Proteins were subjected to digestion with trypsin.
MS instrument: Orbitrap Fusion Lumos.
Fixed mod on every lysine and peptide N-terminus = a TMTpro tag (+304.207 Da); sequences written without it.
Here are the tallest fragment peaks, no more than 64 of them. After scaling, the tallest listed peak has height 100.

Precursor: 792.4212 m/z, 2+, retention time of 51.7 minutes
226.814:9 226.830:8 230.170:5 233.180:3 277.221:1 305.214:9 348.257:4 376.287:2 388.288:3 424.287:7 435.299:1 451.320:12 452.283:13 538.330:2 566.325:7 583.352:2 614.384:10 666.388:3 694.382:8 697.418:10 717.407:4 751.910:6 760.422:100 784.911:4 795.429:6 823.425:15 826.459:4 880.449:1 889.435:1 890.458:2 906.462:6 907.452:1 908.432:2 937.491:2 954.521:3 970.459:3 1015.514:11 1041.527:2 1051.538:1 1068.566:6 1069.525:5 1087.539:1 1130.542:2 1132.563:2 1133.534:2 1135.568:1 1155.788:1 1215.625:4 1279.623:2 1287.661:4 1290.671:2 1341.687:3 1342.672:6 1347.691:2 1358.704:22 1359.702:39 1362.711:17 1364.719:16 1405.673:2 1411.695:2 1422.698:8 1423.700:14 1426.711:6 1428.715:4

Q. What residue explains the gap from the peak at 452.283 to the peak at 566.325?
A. Delta = 114.042; match: asparagine (N) (residue mass 114.043).

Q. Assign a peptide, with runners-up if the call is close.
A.
  FNQEM(+15.99)YK [near certain]

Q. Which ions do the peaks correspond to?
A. [(305.214, "cleaved tag"), (424.287, "a1"), (451.320, "y1"), (452.283, "b1"), (538.330, "a2"), (566.325, "b2"), (614.384, "y2"), (666.388, "a3"), (694.382, "b3"), (697.418, "y3-CH4SO"), (760.422, "p-CH4SO^2"), (795.429, "a4"), (823.425, "b4"), (826.459, "y4-CH4SO"), (890.458, "y4"), (906.462, "b5-CH4SO"), (954.521, "y5-CH4SO"), (970.459, "b5"), (1068.566, "y6-CH4SO"), (1069.525, "b6-CH4SO"), (1132.563, "y6"), (1133.534, "b6")]

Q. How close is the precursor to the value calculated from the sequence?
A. Calculated m/z: 792.4228; error: -2.0 ppm.

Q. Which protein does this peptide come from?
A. peptidylprolyl isomerase (ppiD, Q6MRQ5), residues 86 to 92.

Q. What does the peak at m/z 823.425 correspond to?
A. m/z 823.425 is identified as b4, representing the first 4 residues (FNQE), charge 1+.